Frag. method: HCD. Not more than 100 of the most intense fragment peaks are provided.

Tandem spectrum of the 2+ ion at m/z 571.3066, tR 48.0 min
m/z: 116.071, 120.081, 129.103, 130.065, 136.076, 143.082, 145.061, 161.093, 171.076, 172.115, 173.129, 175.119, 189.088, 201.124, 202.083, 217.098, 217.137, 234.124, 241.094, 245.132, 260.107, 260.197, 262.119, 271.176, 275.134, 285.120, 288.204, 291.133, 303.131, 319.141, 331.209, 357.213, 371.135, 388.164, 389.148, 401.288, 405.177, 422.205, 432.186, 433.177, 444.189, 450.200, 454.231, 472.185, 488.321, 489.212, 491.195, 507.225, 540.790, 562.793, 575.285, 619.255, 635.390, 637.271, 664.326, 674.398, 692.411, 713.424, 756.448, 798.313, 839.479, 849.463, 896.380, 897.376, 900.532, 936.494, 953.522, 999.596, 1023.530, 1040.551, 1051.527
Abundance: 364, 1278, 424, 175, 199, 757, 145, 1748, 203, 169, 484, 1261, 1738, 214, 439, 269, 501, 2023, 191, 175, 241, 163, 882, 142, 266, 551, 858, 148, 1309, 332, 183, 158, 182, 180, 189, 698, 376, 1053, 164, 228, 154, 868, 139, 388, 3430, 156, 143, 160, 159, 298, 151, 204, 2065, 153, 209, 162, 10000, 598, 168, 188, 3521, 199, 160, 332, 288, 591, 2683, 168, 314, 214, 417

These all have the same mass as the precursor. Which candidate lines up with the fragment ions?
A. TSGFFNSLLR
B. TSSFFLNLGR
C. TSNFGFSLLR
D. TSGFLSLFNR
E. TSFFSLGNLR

The answer is C.

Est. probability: 0.99
Matched peaks:
Imm-F	120.081
a(2)	161.093
b(2)-H2O	171.076
internal-SL-CO	173.129
y(1)	175.119
b(2)	189.088
internal-SL	201.124
internal-SN	202.083
internal-NF-CO	234.124
internal-NF	262.119
y(2)-NH3	271.176
a(3)	275.134
b(3)-H2O	285.120
y(2)	288.204
b(3)	303.131
internal-NFG	319.141
y(3)	401.288
a(4)	422.205
b(4)-H2O	432.186
b(4)-NH3	433.177
b(4)	450.200
y(4)	488.321
b(5)-H2O	489.212
b(5)	507.225
prec-NH3++	562.793
y(5)	635.390
y(6)-H2O	674.398
y(6)	692.411
y(7)	839.479
y(8)-NH3	936.494
y(8)	953.522
y(9)-NH3	1023.530
y(9)	1040.551